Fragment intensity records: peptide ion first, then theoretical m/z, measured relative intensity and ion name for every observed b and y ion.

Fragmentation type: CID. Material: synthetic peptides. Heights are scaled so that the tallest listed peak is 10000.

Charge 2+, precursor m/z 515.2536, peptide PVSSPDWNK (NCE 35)
```text
197.128 1801 b2
261.156 200 y2
284.160 800 b3
371.193 700 b4
373.677 100 y6 2+
417.193 200 y7 2+
447.235 1000 y3
466.727 9199 y8 2+
468.245 200 b5
562.262 100 y4
583.272 900 b6
659.315 1899 y5
746.347 1100 y6
769.352 200 b7
833.379 10000 y7
883.394 400 b8
932.447 600 y8
```

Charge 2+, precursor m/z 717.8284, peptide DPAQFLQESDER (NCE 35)
```text
213.087 300 b2
284.124 1400 b3
304.162 2700 y2
412.183 3101 b4
419.188 900 y3
506.221 2700 y4
559.251 3799 b5
576.270 700 y9 2+
611.789 1700 y10 2+
635.263 4399 y5
660.315 2100 y11 2+
672.335 5200 b6
763.322 6699 y6
800.394 2700 b7
876.406 6602 y7
929.436 2500 b8
1016.468 1100 b9
1023.474 10000 y8
1131.495 1899 b10
1151.533 2500 y9
1222.570 500 y10
1260.538 500 b11
```

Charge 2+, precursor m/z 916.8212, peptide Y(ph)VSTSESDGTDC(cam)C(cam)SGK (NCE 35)
```text
291.166 300 y3
343.105 1600 b2
430.137 1100 b3
451.197 1100 y4
531.185 500 b4
608.216 200 y11 2+
611.228 2500 y5
618.217 200 b5
651.732 500 y12 2+
702.256 600 y13 2+
726.255 4099 y6
745.772 10000 y14 2+
747.260 2200 b6
795.306 200 y15 2+
827.302 1300 y7
834.292 800 b7
884.324 6099 y8
949.319 2200 b8
999.351 3201 y9
1006.340 400 b9
1086.383 7300 y10
1107.388 1100 b10
1215.425 3501 y11
1222.415 1200 b11
1302.457 5000 y12
1382.445 500 b12
1403.505 2500 y13
1490.537 1700 y14
1542.476 500 b13
1629.508 400 b14
1686.530 200 b15
```

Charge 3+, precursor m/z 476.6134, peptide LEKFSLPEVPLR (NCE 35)
```text
193.132 300 y3 2+
243.134 700 b2
288.203 100 y2
355.713 10000 y6 2+
359.710 800 b6 2+
385.256 3799 y3
408.237 400 b7 2+
412.255 200 y7 2+
484.324 1200 y4
522.292 1500 b9 2+
593.353 2200 y10 2+
605.329 300 b5
613.367 1000 y5
657.874 500 y11 2+
710.420 1600 y6
718.413 4500 b6
944.509 400 b8
1043.577 100 b9
```

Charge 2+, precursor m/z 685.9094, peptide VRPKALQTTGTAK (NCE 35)
```text
218.150 500 y2
256.177 3501 b2
319.198 300 y3
376.219 1300 y4
397.256 100 b7 2+
410.232 200 y8 2+
445.751 100 y9 2+
447.780 200 b8 2+
477.267 1200 y5
481.325 700 b4
498.303 100 b9 2+
526.814 100 b10 2+
552.362 1000 b5
558.325 1100 y11 2+
577.338 1000 b11 2+
578.314 1801 y6
612.857 3501 b12 2+
636.375 600 y12 2+
665.446 1700 b6
706.373 500 y7
793.504 2600 b7
819.457 1100 y8
890.494 1000 y9
894.552 800 b8
995.600 800 b9
1052.621 1200 b10
1115.642 10000 y11
1153.669 1000 b11
1224.706 2200 b12
```

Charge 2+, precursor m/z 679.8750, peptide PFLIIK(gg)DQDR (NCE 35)
```text
245.128 3601 b2
290.146 400 y2
358.213 5400 b3
418.204 2000 y3
444.730 1300 y6 2+
471.297 4299 b4
501.272 700 y7 2+
533.231 3899 y4
535.306 200 b8 2+
557.814 1801 y8 2+
584.381 2600 b5
592.819 600 b9 2+
631.349 1100 y9 2+
775.369 6699 y5
826.519 2400 b6
888.453 10000 y6
941.545 1801 b7
1001.537 4900 y7
1069.604 400 b8
1114.621 3101 y8
1184.631 1100 b9
1261.690 200 y9
```

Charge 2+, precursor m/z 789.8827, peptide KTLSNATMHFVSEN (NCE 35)
```text
262.103 200 y2
343.234 200 b3
349.135 1100 y3
358.701 200 b7 2+
430.266 300 b4
448.204 600 y4
492.750 1100 b9 2+
544.309 500 b5
566.284 3701 b10 2+
575.253 200 y10 2+
595.272 1400 y5
615.819 7598 b11 2+
659.335 3401 b12 2+
675.311 200 y12 2+
716.394 1300 b7
723.856 10000 b13 2+
725.835 800 y13 2+
732.331 3899 y6
847.434 2200 b8
863.372 1000 y7
964.419 1000 y8
984.493 3501 b9
1035.456 700 y9
1131.562 2500 b10
1149.499 500 y10
1230.630 4399 b11
1236.531 800 y11
1317.662 500 b12
1349.615 600 y12
1450.663 1200 y13
```

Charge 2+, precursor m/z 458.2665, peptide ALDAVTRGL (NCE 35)
```text
185.128 2800 b2
189.123 2000 y2
300.155 2700 b3
345.224 2000 y3
364.208 500 b7 2+
366.206 700 y7 2+
371.193 3601 b4
392.719 500 b8 2+
422.748 400 y8 2+
446.272 10000 y4
470.261 3899 b5
545.341 5601 y5
571.309 1200 b6
616.378 2800 y6
727.410 4099 b7
731.405 8999 y7
784.431 900 b8
```

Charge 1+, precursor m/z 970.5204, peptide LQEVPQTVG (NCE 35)
```text
470.261 300 b4
501.267 10000 y5
600.335 500 y6
695.372 500 b6
729.378 200 y7
796.420 1899 b7
895.488 9800 b8
```

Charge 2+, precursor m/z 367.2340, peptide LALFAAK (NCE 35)
```text
185.128 4399 b2
275.173 300 y5 2+
289.187 300 y3
298.213 500 b3
436.255 1700 y4
549.340 10000 y5
587.355 100 b6
620.377 1899 y6
```

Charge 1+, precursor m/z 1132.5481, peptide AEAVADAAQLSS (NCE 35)
```text
442.230 200 b5
557.257 200 b6
576.299 100 y6
628.294 700 b7
691.326 200 y7
699.331 1600 b8
762.363 300 y8
827.389 2600 b9
861.431 100 y9
932.468 200 y10
940.473 10000 b10
1027.505 5601 b11
```

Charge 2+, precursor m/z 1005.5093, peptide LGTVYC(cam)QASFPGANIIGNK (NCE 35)
```text
318.177 400 y3
431.261 500 y4
544.345 200 y5
658.388 700 y6
694.323 100 b6
729.425 300 y7
738.867 100 y14 2+
786.447 400 y8
820.398 300 y15 2+
822.381 300 b7
883.500 10000 y9
893.419 500 b8
920.457 200 y17 2+
980.451 400 b9
1030.568 2100 y10
1117.600 2300 y11
1127.519 1300 b10
1188.637 1300 y12
1316.696 600 y13
1352.630 200 b13
1466.673 100 b14
1476.726 800 y14
1579.757 500 b15
1639.790 400 y15
1692.841 500 b16
```

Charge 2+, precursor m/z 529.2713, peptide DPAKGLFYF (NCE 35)
```text
166.086 3401 y1
213.087 300 b2
235.124 800 b5 2+
284.124 1000 b3
329.150 5698 y2
365.200 200 b7 2+
412.219 1100 b4
423.231 400 y7 2+
446.732 5498 b8 2+
469.241 300 b5
471.758 3701 y8 2+
476.218 2100 y3
582.325 3401 b6
589.302 100 y4
646.324 700 y5
729.393 7700 b7
774.419 900 y6
845.456 900 y7
892.456 10000 b8
```

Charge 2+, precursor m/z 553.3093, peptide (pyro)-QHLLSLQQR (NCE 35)
```text
175.119 200 y1
249.098 3401 b2
303.178 800 y2
362.182 6099 b3
431.236 2200 y3
475.266 3601 b4
544.320 6201 y4
562.298 600 b5
631.352 10000 y5
675.382 100 b6
744.436 4299 y6
803.441 600 b7
857.520 1899 y7
931.500 400 b8
```